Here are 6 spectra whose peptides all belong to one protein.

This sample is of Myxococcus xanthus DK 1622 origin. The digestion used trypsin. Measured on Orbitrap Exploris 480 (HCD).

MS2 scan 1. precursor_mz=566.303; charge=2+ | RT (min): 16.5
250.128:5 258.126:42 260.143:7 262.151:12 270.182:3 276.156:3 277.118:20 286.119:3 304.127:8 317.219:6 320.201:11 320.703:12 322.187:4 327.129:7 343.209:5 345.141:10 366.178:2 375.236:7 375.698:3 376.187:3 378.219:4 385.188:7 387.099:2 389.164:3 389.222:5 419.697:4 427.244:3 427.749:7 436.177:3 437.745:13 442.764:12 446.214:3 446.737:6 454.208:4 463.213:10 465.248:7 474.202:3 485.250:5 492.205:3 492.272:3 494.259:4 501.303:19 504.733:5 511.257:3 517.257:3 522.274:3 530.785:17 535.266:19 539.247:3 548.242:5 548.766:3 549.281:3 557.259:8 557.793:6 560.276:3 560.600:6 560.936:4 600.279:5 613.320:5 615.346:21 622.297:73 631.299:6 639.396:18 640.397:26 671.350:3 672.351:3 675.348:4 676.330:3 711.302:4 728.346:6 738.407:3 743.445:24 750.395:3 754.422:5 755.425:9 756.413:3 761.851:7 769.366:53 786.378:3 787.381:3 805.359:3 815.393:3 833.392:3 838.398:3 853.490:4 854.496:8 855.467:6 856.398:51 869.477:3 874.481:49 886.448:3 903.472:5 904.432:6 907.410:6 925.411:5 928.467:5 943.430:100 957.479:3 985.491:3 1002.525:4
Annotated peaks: {"y3+": 317.22, "y5+": 501.30, "y6+": 615.35, "y7+": 743.45, "y8+": 874.48, "y8++": 437.75, "y9++": 530.79, "b2+": 258.13, "b3+": 389.16, "b4+": 517.26, "b5+": 631.30, "b6+": 728.35, "b7+": 815.39, "b8+": 928.47, "b9+": 985.49, "y9-NH3++": 522.27, "p-NH3++": 557.79}
First choice: AWMKNPSLGK
Est. probability: 99%
Alternative assignments: none found
Probably co-isolated: STSSFSC(+57.02)LSR, charge 2, m/z 566.26; its peaks: y2+ 262.15, y3+ 375.24, y4+ 535.27, y5+ 622.30, y6+ 769.37, y7+ 856.40, y8+ 943.43

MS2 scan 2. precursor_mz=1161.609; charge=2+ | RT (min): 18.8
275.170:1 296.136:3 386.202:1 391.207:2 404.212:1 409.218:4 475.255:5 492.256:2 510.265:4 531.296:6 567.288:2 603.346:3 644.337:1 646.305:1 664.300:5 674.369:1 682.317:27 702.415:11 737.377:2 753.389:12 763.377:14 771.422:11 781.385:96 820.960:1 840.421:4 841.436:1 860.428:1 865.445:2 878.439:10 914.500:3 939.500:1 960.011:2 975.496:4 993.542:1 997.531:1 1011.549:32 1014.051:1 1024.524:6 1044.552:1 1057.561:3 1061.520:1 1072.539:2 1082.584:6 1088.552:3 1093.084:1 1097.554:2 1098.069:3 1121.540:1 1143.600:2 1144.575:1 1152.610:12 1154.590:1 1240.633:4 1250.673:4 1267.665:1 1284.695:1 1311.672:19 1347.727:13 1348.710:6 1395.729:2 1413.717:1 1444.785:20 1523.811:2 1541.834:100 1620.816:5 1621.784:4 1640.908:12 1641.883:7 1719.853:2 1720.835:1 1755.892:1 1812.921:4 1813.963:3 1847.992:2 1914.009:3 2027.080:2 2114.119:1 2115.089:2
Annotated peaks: {"y2+": 275.17, "y3+": 404.21, "y4+": 475.26, "y5+": 603.35, "y6+": 702.42, "y8+": 914.50, "y9+": 1011.55, "y10+": 1082.58, "y12+": 1250.67, "y13+": 1347.73, "y13++": 674.37, "y14+": 1444.79, "y15+": 1541.83, "y15++": 771.42, "y16+": 1640.91, "y16++": 820.96, "y18+": 1812.92, "y19+": 1914.01, "y20+": 2027.08, "y20++": 1014.05, "y21+": 2114.12, "y21++": 1057.56, "y22++": 1093.08, "b3+": 296.14, "b4+": 409.22, "b5+": 510.27, "b6+": 567.29, "b7+": 682.32, "b8+": 781.39, "b9+": 878.44, "b10+": 975.50, "b11+": 1072.54, "b13+": 1240.63, "b14+": 1311.67, "b16++": 753.39, "b17+": 1620.82, "b18+": 1719.85, "b18++": 860.43, "b19+": 1847.99, "b20++": 960.01, "b21++": 1024.52, "b22++": 1088.55, "y3-H2O+": 386.20, "y9-H2O+": 993.54, "y15-H2O+": 1523.81, "b4-H2O+": 391.21, "b5-H2O+": 492.26, "b7-H2O+": 664.30, "b8-H2O+": 763.38, "a11+": 1044.55, "p-H2O++": 1152.61, "PPPPAA internal": 531.30}
First choice: HASLTGDVPPPPAAPPDVKAEQK
Est. probability: 99%
Alternative assignments: none found

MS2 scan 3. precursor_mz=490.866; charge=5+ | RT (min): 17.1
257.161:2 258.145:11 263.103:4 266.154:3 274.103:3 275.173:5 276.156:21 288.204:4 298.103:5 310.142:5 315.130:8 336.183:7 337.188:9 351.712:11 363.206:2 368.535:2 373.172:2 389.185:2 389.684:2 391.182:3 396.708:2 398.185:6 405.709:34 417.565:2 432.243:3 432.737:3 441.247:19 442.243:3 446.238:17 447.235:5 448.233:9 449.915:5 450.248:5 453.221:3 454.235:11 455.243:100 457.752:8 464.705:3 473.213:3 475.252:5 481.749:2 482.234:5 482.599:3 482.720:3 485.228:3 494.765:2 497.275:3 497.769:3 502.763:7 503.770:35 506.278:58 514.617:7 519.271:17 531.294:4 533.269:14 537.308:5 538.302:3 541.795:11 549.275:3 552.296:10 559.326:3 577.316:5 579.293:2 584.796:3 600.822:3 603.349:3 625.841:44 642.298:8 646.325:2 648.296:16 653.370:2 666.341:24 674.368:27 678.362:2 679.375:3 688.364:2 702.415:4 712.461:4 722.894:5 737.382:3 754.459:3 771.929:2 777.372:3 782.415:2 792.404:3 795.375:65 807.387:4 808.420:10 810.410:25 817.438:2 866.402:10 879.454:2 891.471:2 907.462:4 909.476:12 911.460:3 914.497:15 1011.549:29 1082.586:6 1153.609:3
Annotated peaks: {"y2+": 275.17, "y4+": 475.25, "y5+": 603.35, "y6+": 702.42, "y6++": 351.71, "y7+": 817.44, "y8+": 914.50, "y8++": 457.75, "y9+": 1011.55, "y9++": 506.28, "y10+": 1082.59, "y10++": 541.80, "y11++": 577.32, "y12++": 625.84, "y12+++": 417.57, "y13++": 674.37, "y13+++": 449.92, "y14++": 722.89, "y15+++": 514.62, "b8+": 810.41, "b8++": 405.71, "b9+": 909.48, "b9++": 455.24, "b10++": 503.77, "b10+++": 336.18, "b11++": 552.30, "b11+++": 368.54, "b12++": 600.82, "y2-H2O+": 257.16, "y2-NH3+": 258.15, "y9-H2O++": 497.28, "y9-NH3++": 497.77, "b7-NH3+": 678.36, "b8-H2O+": 792.40, "b8-H2O++": 396.71, "b9-H2O+": 891.47, "b9-H2O++": 446.24, "b10-H2O++": 494.77, "a8+": 782.42, "TGD internal": 274.10, "PPD internal": 310.14, "PPAA internal": 337.19, "PPPA internal": 363.21, "TGDV internal": 373.17, "PPPPAA internal": 531.29, "y13+++ isotope": 450.25}
First choice: KHASLTGDVPPPPAAPPDVKAEQK
Est. probability: 99%
Alternative assignments: none found

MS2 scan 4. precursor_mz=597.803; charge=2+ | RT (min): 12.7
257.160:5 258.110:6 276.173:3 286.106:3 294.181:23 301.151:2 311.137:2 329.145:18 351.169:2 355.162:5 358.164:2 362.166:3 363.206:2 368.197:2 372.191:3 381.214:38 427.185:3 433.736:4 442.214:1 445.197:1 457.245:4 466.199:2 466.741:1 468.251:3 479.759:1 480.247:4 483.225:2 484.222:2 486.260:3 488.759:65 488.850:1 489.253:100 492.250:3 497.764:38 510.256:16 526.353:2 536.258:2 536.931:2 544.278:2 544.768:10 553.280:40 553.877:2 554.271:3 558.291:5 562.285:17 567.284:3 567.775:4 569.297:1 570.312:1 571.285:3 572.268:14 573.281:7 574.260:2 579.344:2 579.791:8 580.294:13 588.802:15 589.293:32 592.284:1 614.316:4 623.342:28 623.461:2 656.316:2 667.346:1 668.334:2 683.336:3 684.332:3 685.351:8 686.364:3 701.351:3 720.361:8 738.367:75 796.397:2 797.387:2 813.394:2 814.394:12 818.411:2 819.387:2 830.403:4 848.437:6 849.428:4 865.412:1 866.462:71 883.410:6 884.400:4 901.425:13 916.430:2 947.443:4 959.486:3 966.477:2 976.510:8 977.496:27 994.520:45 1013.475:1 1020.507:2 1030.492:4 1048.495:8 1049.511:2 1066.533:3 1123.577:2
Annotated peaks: {"y2+": 294.18, "y3+": 381.21, "y4+": 510.26, "y5+": 623.34, "y6+": 738.37, "y7+": 866.46, "y7++": 433.74, "y8+": 994.52, "y8++": 497.76, "y9++": 562.29, "b3+": 329.15, "b4+": 457.25, "b5+": 572.27, "b6+": 685.35, "b7+": 814.39, "b8+": 901.43, "b9+": 1048.50, "y2-H2O+": 276.17, "y3-H2O+": 363.21, "y4-H2O+": 492.25, "y6-H2O+": 720.36, "y7-NH3+": 849.43, "y8-H2O+": 976.51, "y8-NH3+": 977.50, "y8-H2O++": 488.76, "y8-NH3++": 489.25, "y9-H2O++": 553.28, "b3-H2O+": 311.14, "b6-H2O+": 667.35, "b8-H2O+": 883.41, "b8-NH3+": 884.40, "b8-H2O++": 442.21, "b9-H2O+": 1030.49, "a3+": 301.15, "a9+": 1020.51, "p-H2O++": 588.80, "p-NH3++": 589.29, "QK internal": 257.16, "EQ internal": 258.11, "DLE internal": 358.16, "QKD internal": 372.19, "DLES internal": 445.20, "KDLE internal": 486.26}
First choice: AEQKDLESFK
Est. probability: 99%
Alternative assignments: none found

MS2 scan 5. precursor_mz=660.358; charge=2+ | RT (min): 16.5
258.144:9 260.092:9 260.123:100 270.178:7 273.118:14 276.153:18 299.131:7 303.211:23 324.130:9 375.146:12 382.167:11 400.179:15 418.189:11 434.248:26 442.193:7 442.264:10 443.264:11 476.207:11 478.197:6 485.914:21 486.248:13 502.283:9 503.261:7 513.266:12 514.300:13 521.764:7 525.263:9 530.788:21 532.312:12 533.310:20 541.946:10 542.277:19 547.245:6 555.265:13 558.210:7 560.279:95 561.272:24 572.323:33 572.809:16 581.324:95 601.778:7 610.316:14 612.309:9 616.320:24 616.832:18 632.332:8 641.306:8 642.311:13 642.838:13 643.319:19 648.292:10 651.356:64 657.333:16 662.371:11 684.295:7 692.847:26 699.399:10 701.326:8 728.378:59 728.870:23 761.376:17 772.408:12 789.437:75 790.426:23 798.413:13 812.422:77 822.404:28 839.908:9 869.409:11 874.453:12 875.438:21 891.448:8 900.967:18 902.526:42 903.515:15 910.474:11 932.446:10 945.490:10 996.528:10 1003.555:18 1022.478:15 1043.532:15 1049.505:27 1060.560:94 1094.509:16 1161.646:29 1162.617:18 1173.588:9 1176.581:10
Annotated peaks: {"y2+": 303.21, "y3+": 434.25, "y4+": 533.31, "y6+": 789.44, "y7+": 902.53, "y8+": 1003.56, "y8++": 502.28, "y9++": 530.79, "y10+": 1161.65, "y10++": 581.32, "y11++": 616.83, "b3+": 260.12, "b5+": 418.19, "b11+": 1173.59, "y6-NH3+": 772.41, "y10-H2O++": 572.32, "y10-NH3++": 572.81, "b4-H2O+": 299.13, "b5-H2O+": 400.18, "b6-H2O+": 513.27, "b7-H2O+": 641.31, "b7-NH3+": 642.31, "p-H2O++": 651.36}
First choice: SATGTLQQVMRK
Est. probability: 99%
Alternative assignments: none found

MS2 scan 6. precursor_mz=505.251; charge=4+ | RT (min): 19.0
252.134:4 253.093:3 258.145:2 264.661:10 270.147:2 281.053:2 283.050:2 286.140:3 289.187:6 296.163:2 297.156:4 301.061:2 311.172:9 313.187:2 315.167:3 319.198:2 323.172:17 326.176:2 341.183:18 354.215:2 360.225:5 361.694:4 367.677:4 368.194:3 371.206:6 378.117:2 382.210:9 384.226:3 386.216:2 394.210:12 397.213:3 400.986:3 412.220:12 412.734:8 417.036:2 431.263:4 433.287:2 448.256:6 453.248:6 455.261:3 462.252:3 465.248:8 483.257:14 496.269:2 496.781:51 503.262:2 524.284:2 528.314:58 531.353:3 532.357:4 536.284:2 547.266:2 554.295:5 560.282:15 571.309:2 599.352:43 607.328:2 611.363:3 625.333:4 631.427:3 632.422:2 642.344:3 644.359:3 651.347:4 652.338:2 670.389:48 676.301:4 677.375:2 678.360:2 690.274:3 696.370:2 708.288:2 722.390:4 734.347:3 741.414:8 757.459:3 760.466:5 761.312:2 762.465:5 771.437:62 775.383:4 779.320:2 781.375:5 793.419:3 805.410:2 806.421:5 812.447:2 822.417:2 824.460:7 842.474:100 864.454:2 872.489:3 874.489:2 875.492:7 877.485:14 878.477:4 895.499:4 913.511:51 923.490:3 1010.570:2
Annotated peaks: {"y3+": 289.19, "y4+": 360.23, "y5+": 431.26, "y6+": 528.31, "y6++": 264.66, "y7+": 599.35, "y8+": 670.39, "y9+": 771.44, "y10+": 842.47, "y11+": 913.51, "y12+": 1010.57, "b7+": 708.29, "b8+": 779.32, "y10-H2O+": 824.46, "y10-H2O++": 412.73, "y11-H2O+": 895.50, "y11-H2O++": 448.26, "y12-H2O++": 496.78, "b7-H2O+": 690.27, "b8-H2O+": 761.31, "APAA internal": 311.17, "AATA internal": 315.17, "PAAT internal": 341.18, "PAAAA internal": 382.21, "PAATA internal": 412.22, "PAATAA internal": 483.26}
First choice: GFSTDEAAASAPAATAAPAAAAK
Est. probability: 99%
Alternative assignments: none found

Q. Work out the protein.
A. Uncharacterized protein (MXAN_2454, Q1D9J9).

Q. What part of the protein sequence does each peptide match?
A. SATGTLQQVMRK (39-50), GFSTDEAAASAPAATAAPAAAAK (111-133), KHASLTGDVPPPPAAPPDVKAEQK (151-174), HASLTGDVPPPPAAPPDVKAEQK (152-174), AEQKDLESFK (171-180), AWMKNPSLGK (181-190).

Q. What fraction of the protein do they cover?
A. 75 of 193 residues covered (39%).